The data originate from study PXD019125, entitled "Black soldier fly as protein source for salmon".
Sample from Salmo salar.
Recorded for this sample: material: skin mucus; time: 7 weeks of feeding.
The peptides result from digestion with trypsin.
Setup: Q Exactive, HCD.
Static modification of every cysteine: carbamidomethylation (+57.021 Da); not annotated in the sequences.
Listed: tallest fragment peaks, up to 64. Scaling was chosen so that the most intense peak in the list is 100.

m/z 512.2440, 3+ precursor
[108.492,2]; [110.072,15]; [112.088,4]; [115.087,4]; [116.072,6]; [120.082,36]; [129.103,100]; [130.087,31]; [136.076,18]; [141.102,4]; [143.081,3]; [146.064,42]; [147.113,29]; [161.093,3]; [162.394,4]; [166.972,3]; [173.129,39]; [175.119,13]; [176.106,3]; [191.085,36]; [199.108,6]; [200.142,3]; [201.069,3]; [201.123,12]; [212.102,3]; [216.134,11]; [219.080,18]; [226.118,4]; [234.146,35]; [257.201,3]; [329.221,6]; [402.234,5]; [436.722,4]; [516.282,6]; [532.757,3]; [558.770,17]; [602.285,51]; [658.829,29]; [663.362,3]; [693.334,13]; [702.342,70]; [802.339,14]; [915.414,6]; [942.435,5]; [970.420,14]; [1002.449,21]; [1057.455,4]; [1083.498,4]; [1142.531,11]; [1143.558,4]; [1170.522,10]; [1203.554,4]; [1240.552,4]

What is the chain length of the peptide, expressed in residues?
Residue count: 15.

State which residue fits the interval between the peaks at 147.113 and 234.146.
Observed difference: 87.033. Matching residue: serine (S). Residue mass: 87.032.

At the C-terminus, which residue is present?
K (lysine).

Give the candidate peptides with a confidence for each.
MSLSGEREEGGPASK 99%

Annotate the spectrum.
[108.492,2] ?; [110.072,15] ?; [112.088,4] Imm-R-NH3; [115.087,4] ?; [116.072,6] ?; [120.082,36] ?; [129.103,100] y1-H2O; [130.087,31] y1-NH3; [136.076,18] ?; [141.102,4] ?; [143.081,3] ?; [146.064,42] ?; [147.113,29] y1; [161.093,3] ?; [162.394,4] ?; [166.972,3] ?; [173.129,39] internal SL-CO; [175.119,13] ?; [176.106,3] ?; [191.085,36] a2; [199.108,6] ?; [200.142,3] ?; [201.069,3] b2-H2O; [201.123,12] internal SL; [212.102,3] internal GGP; [216.134,11] y2-H2O; [219.080,18] b2; [226.118,4] internal GPA; [234.146,35] y2; [257.201,3] ?; [329.221,6] ?; [402.234,5] y4; [436.722,4] ?; [516.282,6] y6; [532.757,3] ?; [558.770,17] y11^2; [602.285,51] y12^2; [658.829,29] y13^2; [663.362,3] ?; [693.334,13] y14-H2O^2; [702.342,70] y14^2; [802.339,14] ?; [915.414,6] ?; [942.435,5] ?; [970.420,14] ?; [1002.449,21] ?; [1057.455,4] ?; [1083.498,4] ?; [1142.531,11] ?; [1143.558,4] ?; [1170.522,10] ?; [1203.554,4] y12; [1240.552,4] ?

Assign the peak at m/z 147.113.
The ion y1 accounts for m/z 147.113: the last residue (K), charge 1+.